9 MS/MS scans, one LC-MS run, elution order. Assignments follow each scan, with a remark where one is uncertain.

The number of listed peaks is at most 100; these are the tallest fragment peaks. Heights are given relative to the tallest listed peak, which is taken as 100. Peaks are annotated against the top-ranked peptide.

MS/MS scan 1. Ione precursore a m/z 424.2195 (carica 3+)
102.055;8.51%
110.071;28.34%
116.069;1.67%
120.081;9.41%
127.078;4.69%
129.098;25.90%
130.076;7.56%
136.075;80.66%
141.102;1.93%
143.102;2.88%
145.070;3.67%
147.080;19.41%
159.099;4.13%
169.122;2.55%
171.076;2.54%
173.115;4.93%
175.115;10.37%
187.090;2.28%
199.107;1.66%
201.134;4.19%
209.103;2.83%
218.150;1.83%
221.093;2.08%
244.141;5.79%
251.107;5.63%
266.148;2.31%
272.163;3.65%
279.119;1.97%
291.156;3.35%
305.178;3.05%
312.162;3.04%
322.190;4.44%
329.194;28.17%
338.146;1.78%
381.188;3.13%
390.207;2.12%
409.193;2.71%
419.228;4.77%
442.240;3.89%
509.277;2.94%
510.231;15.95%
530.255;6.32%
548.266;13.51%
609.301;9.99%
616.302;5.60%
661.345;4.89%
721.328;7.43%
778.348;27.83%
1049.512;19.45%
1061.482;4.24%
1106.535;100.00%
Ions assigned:
y_2	218.150
y_3	305.178
y_4	419.228
y_5	548.266
y_6	661.345
b_4	381.188
b_5	510.231
b_6	609.301
y_5-H2O	530.255
imm. E	102.055
imm. H	110.071
Peptide call: ATHAEVLENSAK via the M+1 peak
Chance of being right: 98%

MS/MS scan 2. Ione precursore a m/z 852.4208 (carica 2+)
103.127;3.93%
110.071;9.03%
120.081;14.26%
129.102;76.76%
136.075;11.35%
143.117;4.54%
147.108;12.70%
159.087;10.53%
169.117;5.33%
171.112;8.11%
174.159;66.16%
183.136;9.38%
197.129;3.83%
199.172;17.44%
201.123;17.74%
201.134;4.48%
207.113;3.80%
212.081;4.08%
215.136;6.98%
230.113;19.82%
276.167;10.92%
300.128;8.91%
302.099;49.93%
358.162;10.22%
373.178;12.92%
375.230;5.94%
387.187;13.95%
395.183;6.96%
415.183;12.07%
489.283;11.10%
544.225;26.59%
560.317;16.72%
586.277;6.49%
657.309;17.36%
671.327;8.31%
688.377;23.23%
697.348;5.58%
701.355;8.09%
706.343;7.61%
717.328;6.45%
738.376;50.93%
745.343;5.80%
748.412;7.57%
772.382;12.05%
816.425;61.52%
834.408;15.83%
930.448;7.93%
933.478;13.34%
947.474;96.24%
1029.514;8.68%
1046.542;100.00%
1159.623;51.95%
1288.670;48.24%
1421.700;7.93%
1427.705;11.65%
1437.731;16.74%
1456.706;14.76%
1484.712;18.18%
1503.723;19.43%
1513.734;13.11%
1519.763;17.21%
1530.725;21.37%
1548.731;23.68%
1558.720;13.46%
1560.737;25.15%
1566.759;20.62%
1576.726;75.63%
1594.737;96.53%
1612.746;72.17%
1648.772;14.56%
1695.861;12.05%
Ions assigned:
y_2	276.167
y_4	489.283
y_5	560.317
y_6	688.377
y_7	816.425
y_8	947.474
y_9	1046.542
y_10	1159.623
y_11	1288.670
b_3	302.099
b_4	415.183
b_5	544.225
b_6	657.309
y_8-NH3	930.448
y_9-NH3	1029.514
b_7-H2O	738.376
a_4	387.187
int(DIE)	358.162
Peptide call: ADDIEIVMQQANVTR via the M+1 peak
Chance of being right: 90%

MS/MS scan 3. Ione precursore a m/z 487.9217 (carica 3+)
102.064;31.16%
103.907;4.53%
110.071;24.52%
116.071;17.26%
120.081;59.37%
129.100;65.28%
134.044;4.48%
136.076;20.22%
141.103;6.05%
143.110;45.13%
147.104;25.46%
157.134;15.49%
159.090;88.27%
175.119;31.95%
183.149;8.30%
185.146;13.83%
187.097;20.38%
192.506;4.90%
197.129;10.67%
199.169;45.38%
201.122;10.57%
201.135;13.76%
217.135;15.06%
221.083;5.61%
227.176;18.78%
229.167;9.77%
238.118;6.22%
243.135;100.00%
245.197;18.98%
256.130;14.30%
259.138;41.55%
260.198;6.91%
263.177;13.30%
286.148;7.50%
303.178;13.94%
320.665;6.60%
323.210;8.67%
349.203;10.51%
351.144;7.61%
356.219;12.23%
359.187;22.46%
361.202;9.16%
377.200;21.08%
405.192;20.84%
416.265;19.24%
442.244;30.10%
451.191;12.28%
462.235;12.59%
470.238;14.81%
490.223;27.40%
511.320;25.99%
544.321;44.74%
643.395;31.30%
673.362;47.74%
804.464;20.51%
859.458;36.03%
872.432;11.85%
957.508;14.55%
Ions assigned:
y_1	175.119
y_2	303.178
y_3	416.265
y_4	544.321
y_5	673.362
b_3	256.130
b_5	490.223
y_2-NH3	286.148
b_3-H2O	238.118
a_2	141.103
a_5	462.235
imm. Y	136.076
imm. W	159.090
Peptide call: PASYAIWEQIQR
Chance of being right: 99%

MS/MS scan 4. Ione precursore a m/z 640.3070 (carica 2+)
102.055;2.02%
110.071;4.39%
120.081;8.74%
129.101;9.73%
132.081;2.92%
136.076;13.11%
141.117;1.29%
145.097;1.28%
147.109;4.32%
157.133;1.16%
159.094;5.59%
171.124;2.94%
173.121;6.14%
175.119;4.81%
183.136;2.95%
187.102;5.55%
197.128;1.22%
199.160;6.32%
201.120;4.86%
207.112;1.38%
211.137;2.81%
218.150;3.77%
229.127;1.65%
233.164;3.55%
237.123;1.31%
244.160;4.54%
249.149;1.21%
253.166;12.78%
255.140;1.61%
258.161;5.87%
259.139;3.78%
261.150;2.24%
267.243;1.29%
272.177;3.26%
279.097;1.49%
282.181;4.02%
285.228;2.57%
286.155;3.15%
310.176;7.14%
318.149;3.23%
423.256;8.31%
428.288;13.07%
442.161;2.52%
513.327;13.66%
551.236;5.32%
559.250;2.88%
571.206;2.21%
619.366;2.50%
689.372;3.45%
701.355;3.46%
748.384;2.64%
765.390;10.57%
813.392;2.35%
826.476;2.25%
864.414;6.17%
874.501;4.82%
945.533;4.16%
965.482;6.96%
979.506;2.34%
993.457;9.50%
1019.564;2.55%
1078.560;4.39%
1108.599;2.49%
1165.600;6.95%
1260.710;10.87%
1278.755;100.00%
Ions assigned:
y_3	423.256
y_5	701.355
y_6	864.414
y_7	993.457
b_2	286.155
y_1-H2O	129.101
a_2	258.161
imm. E	102.055
imm. Y	136.076
imm. W	159.094
Peptide call: VWEYYDYLK via the M+1 peak
Chance of being right: 65%

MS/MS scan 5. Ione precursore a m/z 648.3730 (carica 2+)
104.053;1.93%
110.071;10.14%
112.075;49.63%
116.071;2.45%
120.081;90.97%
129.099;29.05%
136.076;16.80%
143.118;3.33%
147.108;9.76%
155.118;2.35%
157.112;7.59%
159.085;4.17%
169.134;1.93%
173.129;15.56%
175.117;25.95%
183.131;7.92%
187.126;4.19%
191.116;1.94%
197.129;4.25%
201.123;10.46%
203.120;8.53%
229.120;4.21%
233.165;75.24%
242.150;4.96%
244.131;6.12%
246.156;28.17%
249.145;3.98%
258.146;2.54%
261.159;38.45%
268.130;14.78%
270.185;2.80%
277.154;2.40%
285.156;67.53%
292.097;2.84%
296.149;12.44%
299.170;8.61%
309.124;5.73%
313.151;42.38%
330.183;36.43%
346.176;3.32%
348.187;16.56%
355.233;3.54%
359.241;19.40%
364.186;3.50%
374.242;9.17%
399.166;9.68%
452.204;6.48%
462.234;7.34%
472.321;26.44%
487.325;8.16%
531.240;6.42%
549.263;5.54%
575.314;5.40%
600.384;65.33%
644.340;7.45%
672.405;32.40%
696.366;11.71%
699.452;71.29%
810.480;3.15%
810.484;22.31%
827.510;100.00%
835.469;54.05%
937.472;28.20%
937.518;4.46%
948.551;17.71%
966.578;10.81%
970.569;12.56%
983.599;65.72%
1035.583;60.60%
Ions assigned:
y_3	374.242
y_4	487.325
y_6	672.405
y_7	835.469
y_8	948.551
b_2	261.159
b_3	348.187
b_9	1035.583
y_2-NH3	244.131
b_3-H2O	330.183
a_2	233.165
int(GQL)	299.170
int(SLY-H2O)	346.176
int(QLL)	355.233
int(SLY)	364.186
int(LYGQ)	462.234
imm. F	120.081
imm. Y	136.076
Peptide call: FLSLYGQLLNK
Chance of being right: 99%

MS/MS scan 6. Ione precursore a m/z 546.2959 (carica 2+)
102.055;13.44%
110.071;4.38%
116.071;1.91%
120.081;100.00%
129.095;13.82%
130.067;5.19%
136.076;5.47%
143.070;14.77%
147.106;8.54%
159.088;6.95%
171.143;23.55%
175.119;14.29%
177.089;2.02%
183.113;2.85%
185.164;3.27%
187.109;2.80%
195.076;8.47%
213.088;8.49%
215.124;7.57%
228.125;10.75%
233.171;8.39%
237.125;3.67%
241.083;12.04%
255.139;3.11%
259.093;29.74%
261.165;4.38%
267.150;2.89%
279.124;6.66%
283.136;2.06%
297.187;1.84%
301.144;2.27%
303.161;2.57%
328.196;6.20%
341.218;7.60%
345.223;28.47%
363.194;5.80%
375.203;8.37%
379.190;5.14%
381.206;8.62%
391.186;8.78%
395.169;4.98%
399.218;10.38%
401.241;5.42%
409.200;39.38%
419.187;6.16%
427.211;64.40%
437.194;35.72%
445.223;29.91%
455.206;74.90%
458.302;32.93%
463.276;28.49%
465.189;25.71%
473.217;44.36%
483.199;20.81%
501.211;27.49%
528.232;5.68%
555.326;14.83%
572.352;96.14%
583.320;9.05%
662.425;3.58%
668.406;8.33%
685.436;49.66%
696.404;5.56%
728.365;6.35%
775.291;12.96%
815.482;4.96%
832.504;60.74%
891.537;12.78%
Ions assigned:
y_1	175.119
y_3	345.223
y_5	572.352
y_6	685.436
y_7	832.504
b_2	259.093
y_3-NH3	328.196
y_5-NH3	555.326
y_6-NH3	668.406
y_7-NH3	815.482
b_2-H2O	241.083
b_6-H2O	728.365
a_1	102.055
int(LNL)	341.218
int(FLN)	375.203
imm. F	120.081
Peptide call: EEFLNLLGR via the M+1 peak
Chance of being right: 90%

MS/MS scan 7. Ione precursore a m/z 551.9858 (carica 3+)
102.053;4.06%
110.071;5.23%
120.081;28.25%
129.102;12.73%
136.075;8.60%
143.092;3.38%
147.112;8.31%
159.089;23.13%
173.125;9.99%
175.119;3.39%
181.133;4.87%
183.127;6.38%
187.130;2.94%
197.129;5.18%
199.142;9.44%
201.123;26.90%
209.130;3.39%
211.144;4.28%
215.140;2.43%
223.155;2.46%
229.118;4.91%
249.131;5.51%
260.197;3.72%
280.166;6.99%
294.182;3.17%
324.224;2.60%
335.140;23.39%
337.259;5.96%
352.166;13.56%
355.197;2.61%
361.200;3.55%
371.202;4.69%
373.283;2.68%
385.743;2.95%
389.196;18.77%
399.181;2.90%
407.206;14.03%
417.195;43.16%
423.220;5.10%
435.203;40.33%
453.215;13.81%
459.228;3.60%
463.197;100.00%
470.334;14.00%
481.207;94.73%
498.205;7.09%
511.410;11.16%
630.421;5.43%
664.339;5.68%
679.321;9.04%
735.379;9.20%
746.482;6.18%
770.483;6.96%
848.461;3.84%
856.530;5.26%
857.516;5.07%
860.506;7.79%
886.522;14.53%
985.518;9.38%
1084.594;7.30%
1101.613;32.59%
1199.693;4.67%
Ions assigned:
y_1	147.112
y_2	260.197
y_3	373.283
y_6	630.421
y_8	860.506
y_11	1199.693
b_4	355.197
y_1-H2O	129.102
Peptide call: TGVPVPELTEGTVLIK via the M+1 peak
Chance of being right: 85%

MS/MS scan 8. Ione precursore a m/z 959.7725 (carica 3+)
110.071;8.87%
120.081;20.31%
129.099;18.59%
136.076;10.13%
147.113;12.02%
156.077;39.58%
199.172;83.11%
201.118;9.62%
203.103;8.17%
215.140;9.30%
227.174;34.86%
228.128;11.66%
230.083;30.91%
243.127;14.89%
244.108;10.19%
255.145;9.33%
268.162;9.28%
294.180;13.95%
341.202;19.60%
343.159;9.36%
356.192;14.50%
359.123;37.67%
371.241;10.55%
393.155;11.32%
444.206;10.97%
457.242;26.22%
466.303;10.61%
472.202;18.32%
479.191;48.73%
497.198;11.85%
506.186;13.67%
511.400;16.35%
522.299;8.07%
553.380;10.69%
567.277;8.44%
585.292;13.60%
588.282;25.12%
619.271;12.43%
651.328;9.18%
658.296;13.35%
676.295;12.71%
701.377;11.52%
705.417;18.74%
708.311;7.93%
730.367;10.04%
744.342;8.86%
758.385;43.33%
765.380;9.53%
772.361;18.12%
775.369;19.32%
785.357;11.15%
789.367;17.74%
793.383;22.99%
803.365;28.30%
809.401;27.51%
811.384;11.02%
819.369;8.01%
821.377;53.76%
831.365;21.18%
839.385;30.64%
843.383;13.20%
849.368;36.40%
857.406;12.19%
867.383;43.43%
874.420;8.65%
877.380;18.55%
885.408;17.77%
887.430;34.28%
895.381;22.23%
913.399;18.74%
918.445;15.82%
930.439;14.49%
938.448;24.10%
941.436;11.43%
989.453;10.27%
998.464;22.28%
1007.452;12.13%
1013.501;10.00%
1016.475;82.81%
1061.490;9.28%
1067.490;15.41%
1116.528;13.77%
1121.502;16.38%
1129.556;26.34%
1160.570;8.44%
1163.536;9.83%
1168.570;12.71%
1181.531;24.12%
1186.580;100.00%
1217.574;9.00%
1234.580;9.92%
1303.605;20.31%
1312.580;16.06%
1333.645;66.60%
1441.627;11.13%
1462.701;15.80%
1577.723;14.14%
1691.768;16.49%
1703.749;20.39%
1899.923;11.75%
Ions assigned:
y_1	147.113
y_2	294.180
y_4	522.299
y_5	651.328
y_7	809.401
y_8	938.448
y_9	1067.490
y_10	1181.531
y_11	1312.580
y_12	1441.627
b_7	821.377
b_9	1007.452
b_10	1121.502
b_11	1234.580
y_10-H2O	1163.536
b_7-H2O	803.365
b_8-H2O	874.420
b_9-H2O	989.453
b_12-H2O	1303.605
a_2	215.140
imm. F	120.081
imm. Y	136.076
Peptide call: IEGPNFYADNLSIEMNEEGTEVEFK via the M+2 peak
Chance of being right: 99%

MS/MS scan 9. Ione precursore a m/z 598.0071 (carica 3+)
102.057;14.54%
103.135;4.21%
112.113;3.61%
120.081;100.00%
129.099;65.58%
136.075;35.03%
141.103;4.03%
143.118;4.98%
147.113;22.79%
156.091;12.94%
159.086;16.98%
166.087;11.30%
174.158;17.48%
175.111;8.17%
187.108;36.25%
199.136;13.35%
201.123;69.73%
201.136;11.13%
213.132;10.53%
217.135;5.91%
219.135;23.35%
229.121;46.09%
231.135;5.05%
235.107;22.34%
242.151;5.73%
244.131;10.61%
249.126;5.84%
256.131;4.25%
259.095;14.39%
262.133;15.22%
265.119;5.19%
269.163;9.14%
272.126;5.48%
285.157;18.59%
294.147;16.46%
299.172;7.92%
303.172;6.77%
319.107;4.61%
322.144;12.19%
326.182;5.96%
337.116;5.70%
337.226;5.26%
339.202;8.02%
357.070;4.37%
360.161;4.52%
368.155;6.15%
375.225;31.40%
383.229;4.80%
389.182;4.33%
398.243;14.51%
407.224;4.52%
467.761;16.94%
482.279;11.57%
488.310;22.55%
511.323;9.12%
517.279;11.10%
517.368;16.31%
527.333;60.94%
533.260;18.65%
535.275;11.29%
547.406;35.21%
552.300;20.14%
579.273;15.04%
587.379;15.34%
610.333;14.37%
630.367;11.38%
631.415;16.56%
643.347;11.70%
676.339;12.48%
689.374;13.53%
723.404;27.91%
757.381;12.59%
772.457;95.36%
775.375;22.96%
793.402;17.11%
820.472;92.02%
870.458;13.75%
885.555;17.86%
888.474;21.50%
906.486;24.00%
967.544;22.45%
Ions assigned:
y_1	147.113
y_3	375.225
y_4	488.310
y_5	587.379
y_7	772.457
y_8	885.555
b_7	793.402
b_8	906.486
y_2-H2O	244.131
b_7-H2O	775.375
b_8-H2O	888.474
b_12-H2O++	643.347
a_1	102.057
a_2	249.126
int(GQV)	285.157
int(IGQ)	299.172
int(PFGS)	389.182
int(IGQV)	398.243
imm. F	120.081
Peptide call: EFKPFGSLIGQVILDK via the M+1 peak
Chance of being right: 90%

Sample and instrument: Proteolysis was carried out with trypsin.